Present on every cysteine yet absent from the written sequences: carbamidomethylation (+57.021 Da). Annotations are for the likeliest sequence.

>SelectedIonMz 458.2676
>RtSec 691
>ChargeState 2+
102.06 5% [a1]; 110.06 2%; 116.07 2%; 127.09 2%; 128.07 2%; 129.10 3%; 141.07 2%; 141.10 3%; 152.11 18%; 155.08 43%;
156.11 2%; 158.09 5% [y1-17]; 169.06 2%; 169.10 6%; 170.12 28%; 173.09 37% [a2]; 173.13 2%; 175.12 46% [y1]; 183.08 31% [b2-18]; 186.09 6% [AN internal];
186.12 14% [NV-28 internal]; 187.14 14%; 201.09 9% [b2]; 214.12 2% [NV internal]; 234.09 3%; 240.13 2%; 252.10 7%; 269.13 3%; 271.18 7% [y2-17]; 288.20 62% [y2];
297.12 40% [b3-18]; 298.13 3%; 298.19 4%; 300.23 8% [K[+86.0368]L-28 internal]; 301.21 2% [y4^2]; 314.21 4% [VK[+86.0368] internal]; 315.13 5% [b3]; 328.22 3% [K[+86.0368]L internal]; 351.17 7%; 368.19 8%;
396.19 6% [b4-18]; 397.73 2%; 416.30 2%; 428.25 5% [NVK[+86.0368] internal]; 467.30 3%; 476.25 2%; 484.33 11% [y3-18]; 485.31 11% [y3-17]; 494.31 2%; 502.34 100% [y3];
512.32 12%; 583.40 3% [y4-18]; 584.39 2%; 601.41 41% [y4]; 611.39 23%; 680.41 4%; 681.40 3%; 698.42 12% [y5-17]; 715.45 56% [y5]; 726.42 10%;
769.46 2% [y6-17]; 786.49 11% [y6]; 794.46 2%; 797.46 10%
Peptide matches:
  EANVK[+86.0368]LR | 90%
Mods: hydroxyisobutyrylation on K5 | Theoretical neutral mass: 914.5185 Da | Explained intensity: 69% | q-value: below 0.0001 | Order taken from the database: none

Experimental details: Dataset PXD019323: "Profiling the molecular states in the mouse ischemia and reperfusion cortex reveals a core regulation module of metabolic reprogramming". Species of origin: Mus musculus. Brain tissue lysed in 8 M urea, reduced, alkylated, trypsin digested; lactylpeptides enriched with pan anti-lactyllysine antibody beads; nanoLC (EASY-nLC 1000, 15 cm C18) on Q Exactive Plus, DDA top 12. Proteolysis was carried out with trypsin. Recorded with HCD fragmentation (instrument: Q Exactive Plus).